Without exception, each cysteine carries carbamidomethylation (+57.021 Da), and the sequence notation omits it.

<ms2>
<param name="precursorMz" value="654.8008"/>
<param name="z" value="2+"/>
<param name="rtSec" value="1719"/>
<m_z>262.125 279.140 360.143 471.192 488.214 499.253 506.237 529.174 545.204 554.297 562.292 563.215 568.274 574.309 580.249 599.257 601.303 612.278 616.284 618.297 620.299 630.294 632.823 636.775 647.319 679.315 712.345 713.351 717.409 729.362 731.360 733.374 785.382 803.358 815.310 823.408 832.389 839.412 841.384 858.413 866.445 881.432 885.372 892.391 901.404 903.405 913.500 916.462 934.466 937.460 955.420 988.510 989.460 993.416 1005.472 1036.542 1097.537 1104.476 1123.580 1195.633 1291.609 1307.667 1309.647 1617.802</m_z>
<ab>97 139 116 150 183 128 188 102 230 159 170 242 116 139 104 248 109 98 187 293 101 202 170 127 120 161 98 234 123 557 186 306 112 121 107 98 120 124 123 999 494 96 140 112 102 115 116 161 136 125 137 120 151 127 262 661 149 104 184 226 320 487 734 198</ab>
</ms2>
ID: IQAGEMVEFNNG
Confidence in the match: favoured
Observed mass: 1307.587 Da
Assignments:
858.413 b8
729.362 b7
1005.472 b9
563.215 y5-NH3
630.294 b6
679.315 y6
499.253 b5
841.384 b8-NH3
712.345 b7-NH3
612.278 b6-H2O

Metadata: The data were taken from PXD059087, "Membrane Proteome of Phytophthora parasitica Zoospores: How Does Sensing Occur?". Sample organism: Phytophthora nicotianae. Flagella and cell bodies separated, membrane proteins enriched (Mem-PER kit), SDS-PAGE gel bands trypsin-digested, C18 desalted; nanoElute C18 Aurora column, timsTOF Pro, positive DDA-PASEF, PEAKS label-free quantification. For digestion, trypsin was used. Tandem mass spectra were obtained on timsTOF Pro.